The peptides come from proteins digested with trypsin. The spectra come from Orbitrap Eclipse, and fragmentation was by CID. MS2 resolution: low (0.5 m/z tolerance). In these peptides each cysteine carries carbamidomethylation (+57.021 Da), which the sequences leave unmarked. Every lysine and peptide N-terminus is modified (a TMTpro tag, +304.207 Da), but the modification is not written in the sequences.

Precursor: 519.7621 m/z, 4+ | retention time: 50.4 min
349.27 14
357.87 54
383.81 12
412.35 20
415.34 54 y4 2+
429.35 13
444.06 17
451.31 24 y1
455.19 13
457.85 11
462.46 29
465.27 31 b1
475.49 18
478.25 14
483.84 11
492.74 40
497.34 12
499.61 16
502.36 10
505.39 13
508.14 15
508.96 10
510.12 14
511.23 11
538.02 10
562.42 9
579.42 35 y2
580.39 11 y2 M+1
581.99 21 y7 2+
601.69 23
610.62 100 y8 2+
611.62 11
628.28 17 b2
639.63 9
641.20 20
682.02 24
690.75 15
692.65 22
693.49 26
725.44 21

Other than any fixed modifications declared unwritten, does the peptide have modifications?
Yes, it carries dehydration on S3.

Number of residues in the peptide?
The peptide is 12 residues long.

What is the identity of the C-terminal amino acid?
That is lysine (K).

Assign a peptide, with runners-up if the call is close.
  CYS[Dehydrated]CGEFGHIQK: very likely, 85%

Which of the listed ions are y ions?
y1, y2, y4, y7 and y8.

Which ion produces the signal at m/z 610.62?
What appears at m/z 610.62 is y8 2+, namely the last 8 residues (GEFGHIQK), charge 2+.